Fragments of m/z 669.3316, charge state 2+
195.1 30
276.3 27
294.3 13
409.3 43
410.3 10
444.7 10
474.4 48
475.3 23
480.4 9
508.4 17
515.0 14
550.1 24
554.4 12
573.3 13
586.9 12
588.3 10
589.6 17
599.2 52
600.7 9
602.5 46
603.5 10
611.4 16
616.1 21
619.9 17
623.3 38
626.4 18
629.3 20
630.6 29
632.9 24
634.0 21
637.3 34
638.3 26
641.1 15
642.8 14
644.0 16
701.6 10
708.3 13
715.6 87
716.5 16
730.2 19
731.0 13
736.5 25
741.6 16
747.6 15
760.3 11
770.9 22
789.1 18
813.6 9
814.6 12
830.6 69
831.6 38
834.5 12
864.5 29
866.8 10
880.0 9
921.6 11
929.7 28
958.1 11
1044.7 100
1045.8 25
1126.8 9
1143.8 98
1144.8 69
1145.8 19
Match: GHVDVDLQGQNR - 99%
Molecular formula: C54H88N20O20
Calculated mass: 1336.6484 Da
Mass error: +0.2 ppm
Bonds covered: 9 of 11
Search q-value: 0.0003
Source protein: ATPase (cpaF, A0A6C0UNM1)
Residues whose order the peaks leave open: Q10-R12
Annotation:
mz,ion
1044.7,y9
1143.8,y10
715.6,y6
830.6,y7
1144.8,y10 isotope
474.4,y4
602.5,y5
409.3,b4
831.6,y7 isotope
195.1,b2
864.5,b8
929.7,y8
276.3,b3-H2O
1045.8,y9 isotope
736.5,b7
508.4,b5
716.5,y6 isotope
641.1,y11^2
294.3,b3
921.6,b9
410.3,b4 isotope
603.5,y5 isotope
813.6,y7-NH3
480.4,a5

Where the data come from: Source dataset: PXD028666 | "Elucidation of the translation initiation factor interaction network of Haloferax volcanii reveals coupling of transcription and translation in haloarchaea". Species of origin: Haloferax volcanii. The sample: material: cytoplasmic extract, nickel affinity eluate; extract: His6-tag co-affinity isolation, tryptic digest. Digest: trypsin. Fragmentation by CID; spectra measured on LTQ Orbitrap Velos. MS2 resolution: low (0.5 m/z tolerance).